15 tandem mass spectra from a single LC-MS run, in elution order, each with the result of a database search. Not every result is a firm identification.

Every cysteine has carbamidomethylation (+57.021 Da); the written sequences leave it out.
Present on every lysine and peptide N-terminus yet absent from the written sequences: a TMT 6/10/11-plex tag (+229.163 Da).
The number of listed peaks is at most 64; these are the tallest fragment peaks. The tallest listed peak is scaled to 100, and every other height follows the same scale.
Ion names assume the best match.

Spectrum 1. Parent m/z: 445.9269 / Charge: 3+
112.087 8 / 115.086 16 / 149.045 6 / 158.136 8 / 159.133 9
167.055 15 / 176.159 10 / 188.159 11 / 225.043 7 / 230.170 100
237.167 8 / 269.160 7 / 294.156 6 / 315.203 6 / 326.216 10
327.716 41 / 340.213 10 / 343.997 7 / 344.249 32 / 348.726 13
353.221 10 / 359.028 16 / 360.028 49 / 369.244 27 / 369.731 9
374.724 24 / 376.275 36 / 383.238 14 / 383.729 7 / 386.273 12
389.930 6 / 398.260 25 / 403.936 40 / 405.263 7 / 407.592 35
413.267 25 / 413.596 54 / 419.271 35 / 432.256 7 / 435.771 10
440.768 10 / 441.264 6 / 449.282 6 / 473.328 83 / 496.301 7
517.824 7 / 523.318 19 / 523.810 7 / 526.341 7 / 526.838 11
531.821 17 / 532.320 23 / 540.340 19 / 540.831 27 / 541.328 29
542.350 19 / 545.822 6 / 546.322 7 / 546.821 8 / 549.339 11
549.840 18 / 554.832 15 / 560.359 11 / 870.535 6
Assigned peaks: 112.087: immonium R-NH3, 230.170: tag ion, 237.167: y2(2+), 340.213: b4-NH3(2+), 348.726: b4(2+), 376.275: y1, 383.238: b5-H3PO4(2+), 386.273: b1, 413.267: p-H3PO4(3+), 473.328: y2, 523.318: b3-NH3, 540.340: b3, 542.350: y3-H3PO4
First choice: RPGRS(+79.97)PK (99%)
Monoisotopic mass: 1334.7590 Da; Explained intensity: 32%; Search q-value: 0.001

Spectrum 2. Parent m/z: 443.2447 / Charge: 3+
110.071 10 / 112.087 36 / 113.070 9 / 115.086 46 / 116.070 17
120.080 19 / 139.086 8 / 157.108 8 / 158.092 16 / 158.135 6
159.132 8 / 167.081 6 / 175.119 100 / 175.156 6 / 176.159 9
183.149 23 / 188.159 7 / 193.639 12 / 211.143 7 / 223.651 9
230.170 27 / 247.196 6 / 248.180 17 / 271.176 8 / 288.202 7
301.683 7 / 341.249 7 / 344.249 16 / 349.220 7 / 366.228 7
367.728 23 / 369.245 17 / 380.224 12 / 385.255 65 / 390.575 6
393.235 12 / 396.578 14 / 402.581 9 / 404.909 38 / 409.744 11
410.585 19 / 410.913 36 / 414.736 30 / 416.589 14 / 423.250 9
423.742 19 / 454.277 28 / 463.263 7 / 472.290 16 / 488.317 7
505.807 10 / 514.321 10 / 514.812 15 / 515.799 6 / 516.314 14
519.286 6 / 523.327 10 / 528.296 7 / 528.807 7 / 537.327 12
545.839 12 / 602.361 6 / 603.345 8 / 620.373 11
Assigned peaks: 112.087: immonium R-NH3, 120.080: immonium F, 157.108: y1-H2O, 158.092: y1-NH3, 175.119: y1, 193.639: b1(2+), 230.170: tag ion, 271.176: y2-NH3, 288.202: y2, 301.683: b3-H2O(2+), 380.224: b4-NH3(2+), 385.255: y3, 410.585: p-H3PO4(3+), 423.250: b5-H3PO4(2+), 454.277: y4-H3PO4, 516.314: b2-NH3, 602.361: b3-H2O, 603.345: b3-NH3, 620.373: b3
First choice: RFSRS(+79.97)PIR (90%); RFS(+79.97)RSPIR (5%)
Monoisotopic mass: 1326.7125 Da; Explained intensity: 41%; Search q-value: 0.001

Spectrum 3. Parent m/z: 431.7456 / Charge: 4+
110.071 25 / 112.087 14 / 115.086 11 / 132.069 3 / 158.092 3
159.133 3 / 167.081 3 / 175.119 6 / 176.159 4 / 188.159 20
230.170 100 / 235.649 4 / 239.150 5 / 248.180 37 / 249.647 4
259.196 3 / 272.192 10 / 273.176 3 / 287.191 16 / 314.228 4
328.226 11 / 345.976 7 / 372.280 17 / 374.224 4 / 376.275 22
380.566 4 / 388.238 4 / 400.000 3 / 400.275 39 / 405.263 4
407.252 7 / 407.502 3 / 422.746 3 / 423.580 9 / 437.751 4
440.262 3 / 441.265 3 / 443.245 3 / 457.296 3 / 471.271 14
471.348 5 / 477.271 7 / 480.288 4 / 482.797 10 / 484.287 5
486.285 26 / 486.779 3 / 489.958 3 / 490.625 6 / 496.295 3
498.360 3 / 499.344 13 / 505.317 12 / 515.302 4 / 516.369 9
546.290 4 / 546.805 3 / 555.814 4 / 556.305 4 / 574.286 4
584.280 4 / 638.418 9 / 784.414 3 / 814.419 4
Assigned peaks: 112.087: immonium R-NH3, 230.170: tag ion, 259.196: a1, 287.191: b1, 328.226: b4(2+), 372.280: a2, 376.275: y1, 400.275: b2, 405.263: b6(2+), 407.252: p-H3PO4(4+), 407.502: p-H3PO4(4+)+i, 437.751: y6-H3PO4(2+), 471.348: a3, 499.344: b3, 505.317: y2, 638.418: b4-NH3
First choice: GLVRPGS(+79.97)SREK (55%); GLVRPGSS(+79.97)REK (45%)

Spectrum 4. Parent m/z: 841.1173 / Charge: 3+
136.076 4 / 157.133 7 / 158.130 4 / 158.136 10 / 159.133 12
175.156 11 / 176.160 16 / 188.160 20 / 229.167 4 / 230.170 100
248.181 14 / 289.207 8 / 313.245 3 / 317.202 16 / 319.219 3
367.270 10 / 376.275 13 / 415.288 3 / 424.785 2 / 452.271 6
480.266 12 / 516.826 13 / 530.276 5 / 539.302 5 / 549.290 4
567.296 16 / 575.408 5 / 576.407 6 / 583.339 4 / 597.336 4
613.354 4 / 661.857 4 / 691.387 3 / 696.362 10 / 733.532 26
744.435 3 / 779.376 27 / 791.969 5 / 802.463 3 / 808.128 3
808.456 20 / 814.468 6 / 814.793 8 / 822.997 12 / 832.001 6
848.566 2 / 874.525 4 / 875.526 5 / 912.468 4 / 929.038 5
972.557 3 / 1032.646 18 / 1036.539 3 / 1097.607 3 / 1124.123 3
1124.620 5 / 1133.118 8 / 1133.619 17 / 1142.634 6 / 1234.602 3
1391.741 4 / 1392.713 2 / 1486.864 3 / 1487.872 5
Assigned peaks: 136.076: immonium Y, 230.170: tag ion, 289.207: a1, 317.202: b1, 367.270: y2(2+), 376.275: y1, 415.288: internal GK, 424.785: y3(2+), 452.271: a2, 480.266: b2, 516.826: y5(2+), 539.302: a3, 549.290: b3-H2O, 567.296: b3, 597.336: b7(2+), 661.857: b8(2+), 696.362: b9-H3PO4(2+), 733.532: y2, 779.376: b5, 808.456: p-H3PO4(3+), 822.997: y9-H3PO4(2+), 848.566: y3, 929.038: y11-H3PO4(2+), 972.557: y12-H3PO4(2+), 1032.646: y5
First choice: SYSPDGKES(+79.97)PSDKK (99%)
Monoisotopic mass: 2520.3284 Da; Explained intensity: 59%

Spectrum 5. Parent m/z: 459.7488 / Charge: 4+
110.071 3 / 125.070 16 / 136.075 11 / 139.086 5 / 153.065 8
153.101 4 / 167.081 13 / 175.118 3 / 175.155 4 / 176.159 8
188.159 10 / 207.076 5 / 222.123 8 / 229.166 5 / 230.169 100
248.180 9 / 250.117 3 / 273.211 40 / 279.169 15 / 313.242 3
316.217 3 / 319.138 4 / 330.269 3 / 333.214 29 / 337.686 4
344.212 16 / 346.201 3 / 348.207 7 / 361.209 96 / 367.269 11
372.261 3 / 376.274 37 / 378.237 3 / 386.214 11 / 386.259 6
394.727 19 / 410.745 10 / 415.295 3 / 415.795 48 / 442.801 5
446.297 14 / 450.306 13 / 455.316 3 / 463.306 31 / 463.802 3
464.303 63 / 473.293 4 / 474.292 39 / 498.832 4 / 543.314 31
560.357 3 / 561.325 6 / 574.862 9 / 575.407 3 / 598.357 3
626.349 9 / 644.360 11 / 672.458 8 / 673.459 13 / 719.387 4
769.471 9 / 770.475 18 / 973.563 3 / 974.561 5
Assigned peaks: 230.169: tag ion, 333.214: a1, 361.209: b1, 367.269: y2(2+), 376.274: y1, 415.795: y3(2+), 446.297: a2, 450.306: y4-H3PO4(2+), 474.292: b2, 498.832: y5-H3PO4(2+), 543.314: b3-H2O, 561.325: b3, 644.360: b4-H3PO4
First choice: MIST(+79.97)PS(+79.97)PKK (95%)
Monoisotopic mass: 1834.9638 Da; Explained intensity: 49%

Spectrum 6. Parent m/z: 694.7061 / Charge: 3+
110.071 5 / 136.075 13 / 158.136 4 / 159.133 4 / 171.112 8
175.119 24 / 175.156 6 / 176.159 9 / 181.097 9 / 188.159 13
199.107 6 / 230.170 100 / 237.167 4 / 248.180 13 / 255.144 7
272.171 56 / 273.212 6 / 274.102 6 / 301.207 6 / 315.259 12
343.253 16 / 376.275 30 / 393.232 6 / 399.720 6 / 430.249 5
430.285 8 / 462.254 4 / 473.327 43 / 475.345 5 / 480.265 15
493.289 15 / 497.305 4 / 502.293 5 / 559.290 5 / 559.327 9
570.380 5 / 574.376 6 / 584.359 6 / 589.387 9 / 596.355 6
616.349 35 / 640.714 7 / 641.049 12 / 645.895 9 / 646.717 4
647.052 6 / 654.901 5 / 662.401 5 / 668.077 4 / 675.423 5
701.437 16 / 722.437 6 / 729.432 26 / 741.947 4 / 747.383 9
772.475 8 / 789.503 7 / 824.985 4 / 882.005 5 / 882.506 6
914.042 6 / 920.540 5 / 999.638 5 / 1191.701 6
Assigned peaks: 175.119: y1, 230.170: tag ion, 255.144: y2-NH3, 272.171: y2, 274.102: internal SEG, 315.259: a1, 343.253: b1, 430.249: y5-H3PO4(2+), 430.285: b2, 559.327: b3, 616.349: b4, 701.437: a5, 729.432: b5, 741.947: b10(2+)
First choice: ISEGLPTPTKM(+15.99)T(+79.97)PR (85%); ISEGLPT(+79.97)PTKM(+15.99)TPR (10%)
Monoisotopic mass: 2081.0998 Da; Explained intensity: 45%; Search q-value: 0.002

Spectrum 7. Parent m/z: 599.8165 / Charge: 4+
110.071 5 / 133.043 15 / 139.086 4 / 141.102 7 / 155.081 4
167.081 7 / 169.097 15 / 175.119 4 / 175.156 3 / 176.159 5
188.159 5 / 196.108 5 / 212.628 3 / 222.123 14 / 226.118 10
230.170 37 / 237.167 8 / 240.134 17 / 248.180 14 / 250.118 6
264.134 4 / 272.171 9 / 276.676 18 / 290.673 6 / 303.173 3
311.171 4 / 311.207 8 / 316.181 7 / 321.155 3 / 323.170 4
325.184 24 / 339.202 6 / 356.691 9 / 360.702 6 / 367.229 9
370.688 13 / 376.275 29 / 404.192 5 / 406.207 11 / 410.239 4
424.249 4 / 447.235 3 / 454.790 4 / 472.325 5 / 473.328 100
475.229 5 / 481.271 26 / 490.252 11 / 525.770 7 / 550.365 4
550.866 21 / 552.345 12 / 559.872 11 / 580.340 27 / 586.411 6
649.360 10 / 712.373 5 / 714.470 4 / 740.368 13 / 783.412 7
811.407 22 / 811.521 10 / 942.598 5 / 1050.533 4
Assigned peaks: 110.071: immonium H, 133.043: immonium C(cam), 141.102: internal AP-CO, 155.081: internal PG, 169.097: internal AP, 212.628: b2(2+), 226.118: internal PGA, 230.170: tag ion, 237.167: y2(2+), 240.134: internal APA, 290.673: b4(2+), 311.171: internal APAA, 323.170: internal PPGA, 339.202: internal PAAV, 367.229: b1, 370.688: b5(2+), 376.275: y1, 406.207: b6(2+), 410.239: internal PAAVA, 424.249: b2, 454.790: y7(2+), 473.328: y2, 481.271: b3, 490.252: b8(2+), 525.770: b9(2+), 552.345: a4, 580.340: b4, 586.411: y3, 712.373: a5, 714.470: y5, 740.368: b5, 783.412: a6, 811.407: b6, 811.521: y6, 1050.533: b9
First choice: HGGVCAPAAVATS(+79.97)PPGAIPK (75%); HGGVCAPAAVAT(+79.97)SPPGAIPK (10%)

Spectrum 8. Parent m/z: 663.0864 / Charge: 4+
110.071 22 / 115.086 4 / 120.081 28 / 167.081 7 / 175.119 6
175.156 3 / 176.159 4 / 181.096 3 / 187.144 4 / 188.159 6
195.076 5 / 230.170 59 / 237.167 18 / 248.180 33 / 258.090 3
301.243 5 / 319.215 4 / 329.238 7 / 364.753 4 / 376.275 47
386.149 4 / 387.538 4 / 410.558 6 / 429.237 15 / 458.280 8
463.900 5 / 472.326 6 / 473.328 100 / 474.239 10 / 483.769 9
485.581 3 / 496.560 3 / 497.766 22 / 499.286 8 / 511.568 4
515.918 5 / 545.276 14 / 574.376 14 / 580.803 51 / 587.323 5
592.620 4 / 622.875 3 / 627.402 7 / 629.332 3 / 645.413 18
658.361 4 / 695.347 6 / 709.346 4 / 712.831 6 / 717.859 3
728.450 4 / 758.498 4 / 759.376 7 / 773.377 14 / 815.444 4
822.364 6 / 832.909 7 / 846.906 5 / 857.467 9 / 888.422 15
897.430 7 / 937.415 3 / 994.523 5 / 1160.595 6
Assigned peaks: 110.071: immonium H, 120.081: immonium F, 230.170: tag ion, 237.167: y2(2+), 258.090: internal PC, 301.243: a1, 329.238: b1, 376.275: y1, 386.149: internal PCQ, 429.237: b6(2+), 458.280: b2, 473.328: y2, 497.766: b7(2+), 574.376: y3, 580.803: b9-H3PO4(2+), 587.323: b3, 627.402: y4-H2O, 629.332: b10-H3PO4(2+), 645.413: y4, 709.346: b11-H3PO4(2+), 758.498: y5, 773.377: b12-H3PO4(2+), 822.364: b12(2+), 846.906: b13-H3PO4(2+), 857.467: b6, 888.422: y13-NH3(2+), 897.430: b14-H3PO4(2+), 937.415: b14-H2O(2+), 994.523: b7, 1160.595: b9-H3PO4
First choice: VEEGGRHPS(+79.97)PCQFTIATPK (99%)
Monoisotopic mass: 2648.3188 Da; Explained intensity: 71%; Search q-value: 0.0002

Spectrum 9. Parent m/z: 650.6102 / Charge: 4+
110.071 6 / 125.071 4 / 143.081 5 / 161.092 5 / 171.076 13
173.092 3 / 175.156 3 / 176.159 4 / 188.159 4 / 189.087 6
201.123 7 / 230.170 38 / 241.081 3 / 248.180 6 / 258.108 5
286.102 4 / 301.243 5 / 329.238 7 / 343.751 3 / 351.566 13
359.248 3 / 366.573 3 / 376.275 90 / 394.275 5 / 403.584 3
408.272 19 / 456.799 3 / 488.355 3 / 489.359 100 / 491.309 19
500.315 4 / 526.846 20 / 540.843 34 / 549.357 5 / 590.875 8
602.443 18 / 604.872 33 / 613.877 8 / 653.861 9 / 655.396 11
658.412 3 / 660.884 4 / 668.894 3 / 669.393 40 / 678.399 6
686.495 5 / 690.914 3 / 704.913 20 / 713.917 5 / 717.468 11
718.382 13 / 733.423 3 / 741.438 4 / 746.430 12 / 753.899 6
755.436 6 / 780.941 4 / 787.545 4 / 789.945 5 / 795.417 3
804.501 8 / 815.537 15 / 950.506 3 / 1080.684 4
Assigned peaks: 161.092: internal TS-CO, 171.076: internal TS-H2O, 173.092: internal AT, 189.087: internal TS, 230.170: tag ion, 258.108: internal QE, 301.243: a1, 329.238: b1, 343.751: b2(2+), 359.248: y1-NH3, 376.275: y1, 408.272: b3(2+), 456.799: b4(2+), 489.359: y2, 491.309: b5-H3PO4(2+), 540.843: b6-H3PO4(2+), 602.443: y3, 604.872: b7-H3PO4(2+), 653.861: b7(2+), 669.393: b8-H3PO4(2+), 686.495: b2, 704.913: b9-H3PO4(2+), 717.468: y4, 718.382: b8(2+), 753.899: b9(2+), 755.436: b10-H3PO4(2+), 787.545: a3, 795.417: b10-H2O(2+), 804.501: y5, 815.537: b3, 950.506: b14-H3PO4(2+), 1080.684: b6-H3PO4
First choice: VKEPS(+79.97)VQEATSTSDILK (99%)
Monoisotopic mass: 2598.4126 Da; Explained intensity: 75%

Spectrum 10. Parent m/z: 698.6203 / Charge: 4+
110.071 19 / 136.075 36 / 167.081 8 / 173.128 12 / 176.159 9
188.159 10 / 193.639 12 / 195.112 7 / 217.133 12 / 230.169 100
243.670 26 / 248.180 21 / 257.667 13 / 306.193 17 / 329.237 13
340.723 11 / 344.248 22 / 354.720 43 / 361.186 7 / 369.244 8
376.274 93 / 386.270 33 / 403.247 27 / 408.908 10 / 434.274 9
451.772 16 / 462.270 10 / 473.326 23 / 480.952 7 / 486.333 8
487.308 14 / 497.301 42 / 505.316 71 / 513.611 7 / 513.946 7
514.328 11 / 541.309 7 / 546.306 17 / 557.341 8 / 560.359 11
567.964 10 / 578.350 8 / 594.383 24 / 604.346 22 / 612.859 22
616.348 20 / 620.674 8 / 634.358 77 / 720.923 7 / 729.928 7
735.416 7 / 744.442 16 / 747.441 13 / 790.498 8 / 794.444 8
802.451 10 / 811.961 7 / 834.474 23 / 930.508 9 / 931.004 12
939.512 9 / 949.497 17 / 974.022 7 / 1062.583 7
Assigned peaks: 136.075: immonium Y, 193.639: b1(2+), 195.112: internal PP, 230.169: tag ion, 257.667: b2(2+), 306.193: b3(2+), 354.720: b4(2+), 376.274: y1, 386.270: b1, 403.247: b5(2+), 451.772: b6(2+), 486.333: a2, 487.308: y2-H2O, 497.301: b2-NH3, 505.316: y2, 514.328: b2, 578.350: b8(2+), 612.859: b9-H3PO4(2+), 616.348: y3-H2O, 634.358: y3, 747.441: y4, 834.474: y5, 930.508: b14-H3PO4(2+), 931.004: b14-H3PO4(2+)+i, 949.497: y6, 974.022: b15-H3PO4(2+), 1062.583: y7
First choice: RQPPPPPRS(+79.97)PFYLDSLEEK (99%)
Monoisotopic mass: 2790.4512 Da; Explained intensity: 63%

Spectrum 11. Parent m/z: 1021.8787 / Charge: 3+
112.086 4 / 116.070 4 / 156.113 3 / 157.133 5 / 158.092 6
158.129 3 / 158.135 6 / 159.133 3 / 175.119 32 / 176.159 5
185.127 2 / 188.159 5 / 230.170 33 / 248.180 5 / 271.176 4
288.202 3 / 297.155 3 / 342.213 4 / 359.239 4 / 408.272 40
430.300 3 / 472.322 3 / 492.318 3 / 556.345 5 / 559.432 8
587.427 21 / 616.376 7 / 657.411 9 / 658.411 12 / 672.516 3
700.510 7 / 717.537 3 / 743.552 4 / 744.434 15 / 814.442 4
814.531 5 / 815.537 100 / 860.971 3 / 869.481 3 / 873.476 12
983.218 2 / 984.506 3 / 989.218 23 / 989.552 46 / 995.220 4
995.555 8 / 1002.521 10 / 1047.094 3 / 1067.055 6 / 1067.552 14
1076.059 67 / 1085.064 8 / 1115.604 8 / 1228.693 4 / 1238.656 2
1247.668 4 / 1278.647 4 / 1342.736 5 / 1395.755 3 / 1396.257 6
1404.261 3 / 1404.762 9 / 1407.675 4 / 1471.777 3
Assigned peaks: 112.086: immonium R-NH3, 157.133: internal IA-CO, 158.092: y1-NH3, 175.119: y1, 185.127: internal IA, 230.170: tag ion, 271.176: y2-NH3, 288.202: y2, 297.155: internal PAQ, 342.213: y3-NH3, 359.239: y3, 408.272: b3(2+), 472.322: y4, 492.318: b5(2+), 556.345: b6(2+), 559.432: a1, 587.427: b1, 616.376: y6, 672.516: a2, 700.510: b2, 744.434: y7, 814.442: y14(2+), 815.537: b3, 869.481: b12-H3PO4(2+), 873.476: y8, 984.506: y9-H2O, 989.218: p-H3PO4(3+), 989.552: p-H3PO4(3+)+i, 1002.521: y9, 1047.094: b15-H3PO4(2+), 1076.059: y20-H3PO4(2+), 1115.604: y10, 1228.693: y11, 1247.668: b19-H3PO4(2+), 1342.736: y12, 1396.257: b22-H3PO4(2+), 1471.777: y13
First choice: KLDPAQSAS(+79.97)RENLLEEQGSIALR (65%); KLDPAQS(+79.97)ASRENLLEEQGSIALR (35%)

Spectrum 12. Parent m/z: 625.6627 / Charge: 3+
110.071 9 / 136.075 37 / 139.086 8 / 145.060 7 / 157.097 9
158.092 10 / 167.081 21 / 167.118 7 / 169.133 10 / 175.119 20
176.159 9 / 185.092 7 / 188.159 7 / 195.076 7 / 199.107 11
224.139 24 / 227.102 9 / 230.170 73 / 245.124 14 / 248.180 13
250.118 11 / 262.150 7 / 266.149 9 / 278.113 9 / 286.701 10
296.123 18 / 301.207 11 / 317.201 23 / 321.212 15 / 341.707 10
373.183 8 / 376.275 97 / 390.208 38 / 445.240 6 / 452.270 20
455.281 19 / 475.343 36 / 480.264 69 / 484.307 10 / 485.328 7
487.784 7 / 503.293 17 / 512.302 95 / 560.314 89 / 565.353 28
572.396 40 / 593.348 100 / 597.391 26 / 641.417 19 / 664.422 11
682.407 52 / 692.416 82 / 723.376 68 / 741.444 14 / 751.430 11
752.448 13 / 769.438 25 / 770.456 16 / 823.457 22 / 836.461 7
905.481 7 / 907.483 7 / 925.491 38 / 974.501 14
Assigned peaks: 136.075: immonium Y, 230.170: tag ion, 286.701: y3(2+), 317.201: b1, 321.212: y4-H3PO4(2+), 376.275: y1, 452.270: a2, 475.343: y2, 480.264: b2, 565.353: a3, 572.396: y3, 593.348: b3, 641.417: y4-H3PO4, 664.422: a4, 692.416: b4, 770.456: y5-H3PO4, 823.457: b5
First choice: SYIVMSPES(+79.97)PVK (95%); SYIVMS(+79.97)PESPVK (5%)
Monoisotopic mass: 1873.9666 Da; Explained intensity: 45%; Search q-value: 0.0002

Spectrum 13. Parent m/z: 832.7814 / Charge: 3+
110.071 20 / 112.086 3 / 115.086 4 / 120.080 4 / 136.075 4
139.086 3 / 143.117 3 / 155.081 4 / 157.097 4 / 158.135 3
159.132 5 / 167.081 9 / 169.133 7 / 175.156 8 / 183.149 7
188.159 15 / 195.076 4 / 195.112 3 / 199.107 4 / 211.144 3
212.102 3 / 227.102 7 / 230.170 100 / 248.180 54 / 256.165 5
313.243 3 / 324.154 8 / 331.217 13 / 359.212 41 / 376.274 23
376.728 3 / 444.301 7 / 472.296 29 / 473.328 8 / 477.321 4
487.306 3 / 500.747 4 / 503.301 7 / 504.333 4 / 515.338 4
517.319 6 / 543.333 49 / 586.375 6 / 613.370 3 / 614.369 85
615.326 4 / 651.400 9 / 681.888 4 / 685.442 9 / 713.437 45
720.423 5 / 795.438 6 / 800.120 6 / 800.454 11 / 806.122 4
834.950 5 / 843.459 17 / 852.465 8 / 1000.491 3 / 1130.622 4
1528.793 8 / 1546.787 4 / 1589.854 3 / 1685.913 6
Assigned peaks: 112.086: immonium R-NH3, 120.080: immonium F, 195.112: internal PP, 199.107: internal PE-CO, 227.102: internal PE, 230.170: tag ion, 256.165: internal LAA, 324.154: internal PPE, 331.217: a1, 359.212: b1, 376.274: y1, 444.301: a2, 472.296: b2, 487.306: y2-NH3, 504.333: y2, 515.338: a3, 543.333: b3, 586.375: a4, 614.369: b4, 651.400: y3, 681.888: y10-H3PO4(2+), 685.442: a5, 713.437: b5, 720.423: y4-H3PO4, 800.120: p-H3PO4(3+), 800.454: p-H3PO4(3+)+i, 843.459: y13-H3PO4(2+), 1685.913: y13-H3PO4
First choice: ELAAVPPELTGSRQS(+79.97)FQK (80%); ELAAVPPELTGS(+79.97)RQSFQK (10%); ELAAVPPELT(+79.97)GSRQSFQK (10%)

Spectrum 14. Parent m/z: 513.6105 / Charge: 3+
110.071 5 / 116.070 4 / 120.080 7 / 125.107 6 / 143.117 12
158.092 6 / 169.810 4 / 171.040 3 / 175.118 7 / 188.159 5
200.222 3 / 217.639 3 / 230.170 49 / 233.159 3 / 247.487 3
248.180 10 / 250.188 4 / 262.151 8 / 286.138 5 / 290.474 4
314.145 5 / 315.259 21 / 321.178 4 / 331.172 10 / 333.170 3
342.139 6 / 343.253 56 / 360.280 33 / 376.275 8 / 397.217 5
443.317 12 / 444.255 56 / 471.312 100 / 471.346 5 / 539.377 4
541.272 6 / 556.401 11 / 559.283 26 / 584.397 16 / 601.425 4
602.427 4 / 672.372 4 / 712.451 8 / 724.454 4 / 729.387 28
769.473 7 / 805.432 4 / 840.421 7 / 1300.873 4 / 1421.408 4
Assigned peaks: 158.092: y1-NH3, 175.118: y1, 230.170: tag ion, 262.151: y2, 286.138: internal GLD, 315.259: a1, 331.172: y3-H3PO4, 343.253: b1, 443.317: a2, 444.255: y4-H3PO4, 471.312: b2, 556.401: a3, 559.283: y5-H3PO4, 584.397: b3, 672.372: y6-H3PO4, 712.451: b4, 729.387: y7-H3PO4, 769.473: b5
First choice: LQLQGLDLS(+79.97)SR (95%)
Monoisotopic mass: 1537.8068 Da; Explained intensity: 70%; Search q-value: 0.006

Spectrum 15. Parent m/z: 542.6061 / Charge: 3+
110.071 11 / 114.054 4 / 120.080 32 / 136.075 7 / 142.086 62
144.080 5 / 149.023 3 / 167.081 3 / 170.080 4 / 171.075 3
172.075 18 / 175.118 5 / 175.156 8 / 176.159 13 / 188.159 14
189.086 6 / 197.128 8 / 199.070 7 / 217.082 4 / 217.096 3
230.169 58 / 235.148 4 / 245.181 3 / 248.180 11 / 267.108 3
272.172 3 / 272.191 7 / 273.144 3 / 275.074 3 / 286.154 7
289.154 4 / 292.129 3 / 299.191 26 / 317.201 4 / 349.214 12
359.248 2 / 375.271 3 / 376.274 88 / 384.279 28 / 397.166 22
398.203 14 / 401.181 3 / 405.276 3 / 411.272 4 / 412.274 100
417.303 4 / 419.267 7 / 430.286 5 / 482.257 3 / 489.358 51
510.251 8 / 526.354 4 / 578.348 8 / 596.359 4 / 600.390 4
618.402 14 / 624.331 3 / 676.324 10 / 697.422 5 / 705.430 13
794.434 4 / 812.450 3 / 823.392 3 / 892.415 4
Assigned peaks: 120.080: immonium F, 189.086: internal SE-CO, 199.070: internal SE-H2O, 217.082: internal SE, 230.169: tag ion, 245.181: y2(2+), 359.248: y1-NH3, 376.274: y1, 397.166: b1, 412.274: b2-H3PO4, 482.257: a2, 489.358: y2, 510.251: b2, 600.390: y3-H2O, 618.402: y3, 676.324: b4-H3PO4, 705.430: y4, 823.392: b5-H3PO4
First choice: S(+79.97)LPS(+79.97)FSEIK (95%)
Monoisotopic mass: 1624.7920 Da; Explained intensity: 54%; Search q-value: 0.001

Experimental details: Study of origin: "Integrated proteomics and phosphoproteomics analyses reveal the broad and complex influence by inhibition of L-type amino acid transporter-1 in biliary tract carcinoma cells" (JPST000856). organism=Homo sapiens. Conditions of this sample: strain: KKU-213; material: biliary tract cancer cells; extract: IMAC phosphopeptide enrichment. Protein cleavage by trypsin. Spectra from Q Exactive.